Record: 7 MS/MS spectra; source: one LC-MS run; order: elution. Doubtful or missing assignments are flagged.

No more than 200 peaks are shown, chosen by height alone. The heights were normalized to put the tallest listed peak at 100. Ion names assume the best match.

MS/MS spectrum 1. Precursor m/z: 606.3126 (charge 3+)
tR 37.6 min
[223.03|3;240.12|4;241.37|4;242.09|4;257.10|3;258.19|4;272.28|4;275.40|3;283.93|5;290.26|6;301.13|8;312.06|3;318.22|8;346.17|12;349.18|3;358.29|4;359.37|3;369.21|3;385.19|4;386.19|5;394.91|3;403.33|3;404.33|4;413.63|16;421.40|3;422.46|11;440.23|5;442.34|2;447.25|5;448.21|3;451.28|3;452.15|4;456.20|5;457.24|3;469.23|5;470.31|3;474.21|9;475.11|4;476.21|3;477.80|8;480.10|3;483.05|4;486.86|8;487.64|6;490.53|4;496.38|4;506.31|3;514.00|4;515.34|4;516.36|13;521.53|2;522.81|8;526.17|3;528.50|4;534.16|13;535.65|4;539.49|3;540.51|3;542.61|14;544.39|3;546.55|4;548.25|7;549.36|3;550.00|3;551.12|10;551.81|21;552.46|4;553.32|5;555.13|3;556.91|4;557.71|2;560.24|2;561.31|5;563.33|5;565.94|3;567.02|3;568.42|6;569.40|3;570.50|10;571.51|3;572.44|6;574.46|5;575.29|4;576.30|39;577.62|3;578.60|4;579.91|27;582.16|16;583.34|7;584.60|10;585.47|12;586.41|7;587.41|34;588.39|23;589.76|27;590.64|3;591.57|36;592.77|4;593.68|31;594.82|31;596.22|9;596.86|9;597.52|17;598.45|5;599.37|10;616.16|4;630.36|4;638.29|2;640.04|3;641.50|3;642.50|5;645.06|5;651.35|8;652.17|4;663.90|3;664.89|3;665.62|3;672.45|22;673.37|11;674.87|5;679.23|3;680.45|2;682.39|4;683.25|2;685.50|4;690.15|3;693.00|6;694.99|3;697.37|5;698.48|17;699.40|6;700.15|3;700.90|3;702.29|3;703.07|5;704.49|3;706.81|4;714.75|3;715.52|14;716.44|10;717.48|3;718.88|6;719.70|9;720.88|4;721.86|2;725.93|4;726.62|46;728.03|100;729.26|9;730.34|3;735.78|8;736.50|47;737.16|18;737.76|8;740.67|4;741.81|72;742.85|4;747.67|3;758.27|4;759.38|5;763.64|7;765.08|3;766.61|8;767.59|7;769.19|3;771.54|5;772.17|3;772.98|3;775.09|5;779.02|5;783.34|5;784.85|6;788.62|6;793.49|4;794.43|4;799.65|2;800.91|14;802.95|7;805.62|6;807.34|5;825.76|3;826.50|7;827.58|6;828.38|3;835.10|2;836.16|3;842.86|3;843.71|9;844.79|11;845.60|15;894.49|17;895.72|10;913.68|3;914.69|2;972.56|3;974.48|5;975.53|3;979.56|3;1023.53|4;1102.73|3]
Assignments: 516.36: y4, 845.60: y7, 447.25: b4, 486.86: b8++, 551.12: b9++, 715.52: b12++, 698.48: y6-H2O
Candidates:
  GEMEQLRQEAEQLKK (confidence 90%)
Calculated mass: 1815.9149 Da; From protein: Guanine nucleotide-binding protein G(I)/G(S)/G(T) subunit beta-3 (Gnb3, Q61011); Observed mass: 1815.916 Da

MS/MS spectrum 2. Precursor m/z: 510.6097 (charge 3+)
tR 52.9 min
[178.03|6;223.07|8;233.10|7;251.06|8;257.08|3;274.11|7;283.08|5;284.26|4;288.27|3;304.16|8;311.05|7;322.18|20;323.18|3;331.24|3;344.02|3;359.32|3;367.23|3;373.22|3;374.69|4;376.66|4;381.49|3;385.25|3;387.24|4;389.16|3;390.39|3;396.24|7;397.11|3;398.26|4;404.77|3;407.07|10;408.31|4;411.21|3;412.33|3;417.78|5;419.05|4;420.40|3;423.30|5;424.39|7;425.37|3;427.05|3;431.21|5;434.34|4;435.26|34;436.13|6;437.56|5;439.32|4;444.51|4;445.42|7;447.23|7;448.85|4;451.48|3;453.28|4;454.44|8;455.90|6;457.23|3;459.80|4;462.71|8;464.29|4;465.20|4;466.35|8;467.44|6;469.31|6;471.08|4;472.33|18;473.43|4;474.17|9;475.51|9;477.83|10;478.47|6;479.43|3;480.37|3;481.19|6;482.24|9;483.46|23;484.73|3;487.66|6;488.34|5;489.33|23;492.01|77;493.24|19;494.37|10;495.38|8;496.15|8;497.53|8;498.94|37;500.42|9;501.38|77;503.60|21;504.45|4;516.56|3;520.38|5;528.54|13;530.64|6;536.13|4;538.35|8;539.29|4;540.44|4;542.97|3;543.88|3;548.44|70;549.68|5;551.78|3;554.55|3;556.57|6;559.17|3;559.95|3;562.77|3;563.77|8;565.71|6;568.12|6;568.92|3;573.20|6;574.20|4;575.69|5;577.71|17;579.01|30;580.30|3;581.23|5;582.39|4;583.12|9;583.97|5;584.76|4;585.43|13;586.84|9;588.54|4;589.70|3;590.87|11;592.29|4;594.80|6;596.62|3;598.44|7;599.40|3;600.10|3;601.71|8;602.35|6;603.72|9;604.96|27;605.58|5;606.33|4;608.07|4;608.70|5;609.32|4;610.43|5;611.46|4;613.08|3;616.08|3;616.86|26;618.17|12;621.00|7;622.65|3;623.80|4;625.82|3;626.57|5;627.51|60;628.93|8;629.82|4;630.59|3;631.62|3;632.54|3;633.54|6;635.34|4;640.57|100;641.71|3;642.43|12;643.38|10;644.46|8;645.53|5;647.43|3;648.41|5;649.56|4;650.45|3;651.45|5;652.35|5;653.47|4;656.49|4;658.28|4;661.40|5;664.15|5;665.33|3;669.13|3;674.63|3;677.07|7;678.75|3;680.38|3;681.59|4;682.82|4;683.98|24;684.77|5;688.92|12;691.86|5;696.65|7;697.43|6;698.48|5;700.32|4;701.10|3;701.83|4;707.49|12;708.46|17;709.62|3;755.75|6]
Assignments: 407.07: y7++, 492.01: y9++, 604.96: y11++, 640.57: y12++, 683.98: y13++, 251.06: b2, 322.18: b3, 579.01: b11++, 304.16: b3-H2O, 223.07: a2, 435.26: b4 or y8++, 548.44: y10++ or b5
Candidates:
  YSALIIGM[Oxidation]AYGAKR (confidence 99%)
Calculated mass: 1528.8072 Da; From protein: ATP synthase F(0) complex subunit e, mitochondrial (Atp5me, Q06185); Observed mass: 1528.807 Da

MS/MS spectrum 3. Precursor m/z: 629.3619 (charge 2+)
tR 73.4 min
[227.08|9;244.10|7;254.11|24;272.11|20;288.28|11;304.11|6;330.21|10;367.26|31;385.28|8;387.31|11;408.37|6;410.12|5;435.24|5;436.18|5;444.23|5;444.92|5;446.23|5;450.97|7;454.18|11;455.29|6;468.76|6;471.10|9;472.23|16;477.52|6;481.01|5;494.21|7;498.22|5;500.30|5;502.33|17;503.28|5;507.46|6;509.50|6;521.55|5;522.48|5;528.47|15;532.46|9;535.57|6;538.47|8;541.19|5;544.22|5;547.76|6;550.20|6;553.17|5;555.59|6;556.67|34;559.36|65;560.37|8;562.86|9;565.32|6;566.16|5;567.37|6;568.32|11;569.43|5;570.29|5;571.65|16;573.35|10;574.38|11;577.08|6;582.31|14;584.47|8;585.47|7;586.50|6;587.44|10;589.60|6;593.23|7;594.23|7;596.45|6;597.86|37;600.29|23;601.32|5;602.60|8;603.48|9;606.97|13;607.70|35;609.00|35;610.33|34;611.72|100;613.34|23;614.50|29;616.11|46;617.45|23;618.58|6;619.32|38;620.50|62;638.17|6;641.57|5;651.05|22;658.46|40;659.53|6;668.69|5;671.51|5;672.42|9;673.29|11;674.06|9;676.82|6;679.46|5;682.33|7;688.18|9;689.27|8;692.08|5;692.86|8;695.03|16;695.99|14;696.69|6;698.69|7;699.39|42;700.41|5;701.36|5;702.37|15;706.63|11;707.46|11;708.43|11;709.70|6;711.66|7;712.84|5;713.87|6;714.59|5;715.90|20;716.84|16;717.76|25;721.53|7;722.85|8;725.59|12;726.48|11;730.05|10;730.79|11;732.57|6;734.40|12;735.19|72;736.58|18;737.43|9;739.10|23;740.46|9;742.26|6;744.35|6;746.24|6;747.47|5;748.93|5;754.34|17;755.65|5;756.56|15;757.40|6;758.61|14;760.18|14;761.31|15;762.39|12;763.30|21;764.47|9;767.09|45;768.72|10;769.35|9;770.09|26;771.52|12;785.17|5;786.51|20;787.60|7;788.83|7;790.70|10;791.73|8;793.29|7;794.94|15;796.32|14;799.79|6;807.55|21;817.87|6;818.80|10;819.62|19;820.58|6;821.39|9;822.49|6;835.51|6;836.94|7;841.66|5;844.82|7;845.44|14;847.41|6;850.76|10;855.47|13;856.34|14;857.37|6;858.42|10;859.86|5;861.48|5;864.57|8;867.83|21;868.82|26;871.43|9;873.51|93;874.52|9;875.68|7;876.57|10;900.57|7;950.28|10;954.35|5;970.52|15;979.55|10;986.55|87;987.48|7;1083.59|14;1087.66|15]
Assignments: -
Candidates: not identified
Observed mass: 1256.709 Da

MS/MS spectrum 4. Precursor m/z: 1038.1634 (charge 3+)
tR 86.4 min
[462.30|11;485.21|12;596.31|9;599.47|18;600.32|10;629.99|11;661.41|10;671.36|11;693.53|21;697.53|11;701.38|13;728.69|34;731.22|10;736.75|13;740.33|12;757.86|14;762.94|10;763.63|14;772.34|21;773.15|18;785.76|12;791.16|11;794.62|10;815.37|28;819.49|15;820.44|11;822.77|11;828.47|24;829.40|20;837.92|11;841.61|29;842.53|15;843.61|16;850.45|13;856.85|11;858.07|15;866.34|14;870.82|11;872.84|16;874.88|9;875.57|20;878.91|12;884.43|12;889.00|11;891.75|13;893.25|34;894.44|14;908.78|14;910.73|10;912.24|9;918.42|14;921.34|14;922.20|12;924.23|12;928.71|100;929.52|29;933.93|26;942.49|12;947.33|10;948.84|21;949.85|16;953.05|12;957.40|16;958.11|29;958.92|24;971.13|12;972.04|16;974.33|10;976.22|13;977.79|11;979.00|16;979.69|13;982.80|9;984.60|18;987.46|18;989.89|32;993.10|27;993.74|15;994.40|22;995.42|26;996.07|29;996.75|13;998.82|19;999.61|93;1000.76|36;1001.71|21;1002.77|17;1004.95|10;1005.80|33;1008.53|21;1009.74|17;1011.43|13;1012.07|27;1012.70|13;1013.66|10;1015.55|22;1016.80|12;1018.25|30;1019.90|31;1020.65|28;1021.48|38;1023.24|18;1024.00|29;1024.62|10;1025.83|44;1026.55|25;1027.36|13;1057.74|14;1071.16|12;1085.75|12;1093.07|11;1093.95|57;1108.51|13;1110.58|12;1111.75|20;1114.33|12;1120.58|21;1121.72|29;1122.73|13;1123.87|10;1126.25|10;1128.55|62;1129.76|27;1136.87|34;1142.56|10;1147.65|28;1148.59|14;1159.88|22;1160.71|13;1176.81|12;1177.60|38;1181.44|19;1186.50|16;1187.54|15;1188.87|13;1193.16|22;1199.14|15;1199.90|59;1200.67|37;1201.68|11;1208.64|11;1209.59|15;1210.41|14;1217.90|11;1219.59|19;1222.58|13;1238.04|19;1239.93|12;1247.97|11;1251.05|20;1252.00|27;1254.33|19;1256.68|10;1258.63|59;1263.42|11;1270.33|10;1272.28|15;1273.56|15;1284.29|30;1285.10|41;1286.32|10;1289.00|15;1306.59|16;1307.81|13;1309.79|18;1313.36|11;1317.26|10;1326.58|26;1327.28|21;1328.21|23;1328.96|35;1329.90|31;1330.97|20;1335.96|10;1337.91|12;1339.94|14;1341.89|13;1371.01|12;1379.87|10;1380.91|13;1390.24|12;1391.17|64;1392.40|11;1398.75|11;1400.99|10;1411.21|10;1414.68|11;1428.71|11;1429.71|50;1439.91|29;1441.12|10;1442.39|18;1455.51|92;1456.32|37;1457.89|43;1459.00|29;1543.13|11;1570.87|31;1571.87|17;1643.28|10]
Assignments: 599.47: y5, 728.69: y6, 841.61: y7, 928.71: y8, 999.61: y9, 1128.55: y10, 1199.90: y11, 1328.96: y12, 1457.89: y13, 1570.87: y14, 921.34: y17++, 977.79: y18++, 1186.50: y21++, 1251.05: y22++, 870.82: b7, 1159.88: b9, 1400.99: b11, 1543.13: b13, 772.34: b13++, 893.25: b15++, 1136.87: b20++, 1326.58: b23++, 1455.51: b25++, 842.53: y7 isotope, 929.52: y8 isotope, 1000.76: y9 isotope, 1160.71: b9 isotope, 1329.90: y12 isotope, 1459.00: y13 isotope, 1571.87: y14 isotope
Candidates:
  KQVEQEKC[Carbamidomethyl]ELQAALEEAEASLEHEEGK (confidence 50%)
  KQVEQEKC[Carbamidomethyl]EIQAALEEAEASLEHEEGK (confidence 50%)
Observed mass: 3111.468 Da

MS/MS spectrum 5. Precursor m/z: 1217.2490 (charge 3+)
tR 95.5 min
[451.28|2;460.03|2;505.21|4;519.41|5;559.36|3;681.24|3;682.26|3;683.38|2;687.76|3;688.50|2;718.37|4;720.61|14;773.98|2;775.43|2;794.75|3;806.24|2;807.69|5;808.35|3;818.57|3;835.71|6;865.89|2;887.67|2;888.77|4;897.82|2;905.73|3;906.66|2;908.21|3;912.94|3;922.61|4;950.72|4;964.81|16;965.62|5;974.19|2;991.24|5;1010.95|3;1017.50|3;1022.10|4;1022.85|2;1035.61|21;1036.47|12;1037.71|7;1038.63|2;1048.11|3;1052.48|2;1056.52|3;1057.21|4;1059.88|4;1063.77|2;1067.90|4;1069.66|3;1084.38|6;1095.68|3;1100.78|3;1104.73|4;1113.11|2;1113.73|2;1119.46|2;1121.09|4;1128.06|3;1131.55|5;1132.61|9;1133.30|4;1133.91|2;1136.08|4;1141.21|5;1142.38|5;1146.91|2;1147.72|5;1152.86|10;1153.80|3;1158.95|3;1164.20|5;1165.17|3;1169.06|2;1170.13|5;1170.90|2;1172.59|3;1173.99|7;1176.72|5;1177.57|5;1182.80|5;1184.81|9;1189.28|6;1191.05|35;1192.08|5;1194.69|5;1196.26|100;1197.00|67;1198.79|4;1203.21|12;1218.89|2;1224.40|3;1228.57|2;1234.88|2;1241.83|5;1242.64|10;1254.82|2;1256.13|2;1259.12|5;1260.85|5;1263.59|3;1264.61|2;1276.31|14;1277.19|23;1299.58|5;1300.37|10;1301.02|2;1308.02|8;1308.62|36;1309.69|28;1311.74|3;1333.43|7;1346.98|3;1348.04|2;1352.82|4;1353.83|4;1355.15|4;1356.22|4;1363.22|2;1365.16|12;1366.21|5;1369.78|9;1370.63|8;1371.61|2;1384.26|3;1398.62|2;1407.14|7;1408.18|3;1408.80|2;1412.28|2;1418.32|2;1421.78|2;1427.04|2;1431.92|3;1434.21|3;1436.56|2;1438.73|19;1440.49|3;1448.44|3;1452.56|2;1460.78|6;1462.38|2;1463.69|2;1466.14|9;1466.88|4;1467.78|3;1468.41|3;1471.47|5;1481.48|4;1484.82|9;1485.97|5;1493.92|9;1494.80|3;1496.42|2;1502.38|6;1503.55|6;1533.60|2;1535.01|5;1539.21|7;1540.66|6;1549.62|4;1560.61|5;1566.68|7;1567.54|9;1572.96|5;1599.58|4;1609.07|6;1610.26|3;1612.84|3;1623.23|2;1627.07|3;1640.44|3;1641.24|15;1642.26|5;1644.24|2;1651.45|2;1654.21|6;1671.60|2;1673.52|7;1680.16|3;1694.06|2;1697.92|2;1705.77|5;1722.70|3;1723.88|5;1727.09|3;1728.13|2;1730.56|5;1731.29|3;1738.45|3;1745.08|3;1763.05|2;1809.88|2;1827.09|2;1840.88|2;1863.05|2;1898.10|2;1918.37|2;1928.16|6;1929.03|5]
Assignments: 720.61: y6, 1184.81: y10, 1369.78: y12, 1484.82: y13, 1612.84: y14, 1308.02: y23++, 775.43: b6, 922.61: b7, 1035.61: b8, 1466.14: b25++, 1196.26: b20-H2O++, 964.81: y17++ or y8, 1036.47: b8 isotope, 1370.63: y12 isotope, 1485.97: y13 isotope
Candidates:
  KIEFEQFLPMM[Oxidation]QAISNNKDQGGYEDFVEGLR (confidence 75%)
  KIEFEQFLPM[Oxidation]MQAISNNKDQGGYEDFVEGLR (confidence 20%)
From protein: Myosin light chain 1/3, skeletal muscle isoform (Myl1, P05977); Observed mass: 3648.725 Da

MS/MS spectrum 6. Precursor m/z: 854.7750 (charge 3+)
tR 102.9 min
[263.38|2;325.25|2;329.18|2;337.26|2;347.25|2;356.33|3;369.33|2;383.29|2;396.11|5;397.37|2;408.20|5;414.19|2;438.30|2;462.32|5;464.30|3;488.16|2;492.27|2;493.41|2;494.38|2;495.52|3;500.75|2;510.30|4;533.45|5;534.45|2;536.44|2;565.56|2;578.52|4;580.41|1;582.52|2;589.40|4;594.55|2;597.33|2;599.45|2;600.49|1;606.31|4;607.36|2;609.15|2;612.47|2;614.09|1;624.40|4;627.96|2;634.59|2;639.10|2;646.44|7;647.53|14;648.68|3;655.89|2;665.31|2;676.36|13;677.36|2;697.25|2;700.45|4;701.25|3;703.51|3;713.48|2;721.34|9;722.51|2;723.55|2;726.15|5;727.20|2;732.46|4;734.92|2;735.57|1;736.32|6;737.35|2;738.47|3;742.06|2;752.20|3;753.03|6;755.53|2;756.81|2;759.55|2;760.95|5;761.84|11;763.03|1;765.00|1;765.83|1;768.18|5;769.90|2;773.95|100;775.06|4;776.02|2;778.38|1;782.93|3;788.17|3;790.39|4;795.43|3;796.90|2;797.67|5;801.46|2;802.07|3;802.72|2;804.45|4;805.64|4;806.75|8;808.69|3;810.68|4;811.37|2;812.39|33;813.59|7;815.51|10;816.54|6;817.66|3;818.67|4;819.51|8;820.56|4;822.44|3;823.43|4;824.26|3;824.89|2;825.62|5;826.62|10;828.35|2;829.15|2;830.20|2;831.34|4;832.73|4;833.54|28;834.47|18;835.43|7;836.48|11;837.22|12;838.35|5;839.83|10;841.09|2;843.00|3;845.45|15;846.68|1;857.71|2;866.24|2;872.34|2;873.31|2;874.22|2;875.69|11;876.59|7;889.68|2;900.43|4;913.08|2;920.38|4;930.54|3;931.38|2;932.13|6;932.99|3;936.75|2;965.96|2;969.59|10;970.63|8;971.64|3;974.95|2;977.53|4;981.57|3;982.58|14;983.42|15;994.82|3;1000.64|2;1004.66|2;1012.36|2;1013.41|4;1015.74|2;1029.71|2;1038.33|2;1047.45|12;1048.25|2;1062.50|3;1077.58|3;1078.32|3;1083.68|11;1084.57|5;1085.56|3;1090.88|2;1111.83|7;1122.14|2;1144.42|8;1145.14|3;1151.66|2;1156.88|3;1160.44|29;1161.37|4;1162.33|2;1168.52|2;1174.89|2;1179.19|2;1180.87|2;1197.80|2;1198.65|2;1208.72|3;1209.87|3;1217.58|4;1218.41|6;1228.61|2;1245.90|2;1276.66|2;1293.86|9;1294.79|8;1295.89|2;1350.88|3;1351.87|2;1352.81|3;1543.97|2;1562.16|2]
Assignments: 589.40: y6, 815.51: y8, 930.54: y9, 1077.58: y10, 761.84: y14++, 875.69: y16++, 982.58: y18++, 1047.45: y19++, 1160.44: y21++, 773.95: y21+++, 812.39: y22+++, 1083.68: a11, 816.54: y8 isotope, 931.38: y9 isotope
Candidates:
  GADPEETILNAFKVFDPEGKGSLK (confidence 99%)
Calculated mass: 2561.3013 Da; From protein: Myosin regulatory light chain 2, ventricular/cardiac muscle isoform (Myl2, P51667); Observed mass: 2561.303 Da

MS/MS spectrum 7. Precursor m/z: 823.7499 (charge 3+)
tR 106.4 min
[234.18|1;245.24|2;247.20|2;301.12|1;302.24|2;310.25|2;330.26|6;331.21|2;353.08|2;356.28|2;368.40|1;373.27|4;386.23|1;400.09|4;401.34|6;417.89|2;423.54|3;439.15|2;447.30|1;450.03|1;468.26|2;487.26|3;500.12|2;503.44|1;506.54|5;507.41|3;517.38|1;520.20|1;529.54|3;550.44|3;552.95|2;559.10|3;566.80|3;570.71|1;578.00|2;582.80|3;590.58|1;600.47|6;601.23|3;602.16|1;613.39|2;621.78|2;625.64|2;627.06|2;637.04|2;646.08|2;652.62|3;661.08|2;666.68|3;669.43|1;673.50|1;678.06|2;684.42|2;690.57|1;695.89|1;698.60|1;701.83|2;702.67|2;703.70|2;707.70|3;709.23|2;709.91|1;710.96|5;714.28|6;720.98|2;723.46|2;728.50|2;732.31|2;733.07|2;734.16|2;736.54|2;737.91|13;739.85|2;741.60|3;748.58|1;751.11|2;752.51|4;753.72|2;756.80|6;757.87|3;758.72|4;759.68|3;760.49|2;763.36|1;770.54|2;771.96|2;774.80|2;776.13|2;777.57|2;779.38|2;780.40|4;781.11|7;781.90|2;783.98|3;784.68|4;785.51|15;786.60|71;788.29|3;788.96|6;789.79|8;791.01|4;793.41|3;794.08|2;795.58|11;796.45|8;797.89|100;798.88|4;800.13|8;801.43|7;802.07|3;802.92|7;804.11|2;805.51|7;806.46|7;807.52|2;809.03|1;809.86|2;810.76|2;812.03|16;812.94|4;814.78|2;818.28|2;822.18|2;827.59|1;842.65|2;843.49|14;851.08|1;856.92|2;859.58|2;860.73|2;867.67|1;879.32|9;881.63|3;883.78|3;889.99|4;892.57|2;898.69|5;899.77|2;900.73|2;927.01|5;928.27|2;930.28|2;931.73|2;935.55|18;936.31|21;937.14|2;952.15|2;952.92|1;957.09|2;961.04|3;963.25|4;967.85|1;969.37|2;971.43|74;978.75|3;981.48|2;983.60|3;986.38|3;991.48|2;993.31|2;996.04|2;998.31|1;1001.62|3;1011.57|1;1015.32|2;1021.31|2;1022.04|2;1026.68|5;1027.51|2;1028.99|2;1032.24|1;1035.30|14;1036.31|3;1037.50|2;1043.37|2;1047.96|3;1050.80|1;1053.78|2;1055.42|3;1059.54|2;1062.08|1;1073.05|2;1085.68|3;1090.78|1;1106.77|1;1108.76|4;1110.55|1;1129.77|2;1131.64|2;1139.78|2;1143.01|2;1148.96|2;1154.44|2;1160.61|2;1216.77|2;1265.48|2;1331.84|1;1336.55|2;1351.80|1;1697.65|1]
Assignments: 786.60: y13++, 935.55: y16++, 971.43: y17++, 1035.30: y18++, 737.91: y20+++, 330.26: b3, 401.34: b4, 785.51: b8, 898.69: b9, 797.89: b15++, 899.77: b9 isotope
Candidates:
  [Gln->pyro-Glu]-QFAAQANAIGPWIQNKMEEIAR (confidence 99%)
Calculated mass: 2468.2271 Da; From protein: Alpha-actinin-2 (Actn2, Q9JI91); Observed mass: 2468.228 Da

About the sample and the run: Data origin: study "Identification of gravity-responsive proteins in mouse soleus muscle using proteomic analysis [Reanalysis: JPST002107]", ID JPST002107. The sample comes from Mus musculus. The sample: strain: C57BL/6J; material: soleus muscle; treatment: hypergravity. Protein cleavage by trypsin. Spectra from LTQ Orbitrap Elite. Fragments were measured at unit resolution, so match them within 0.5 m/z.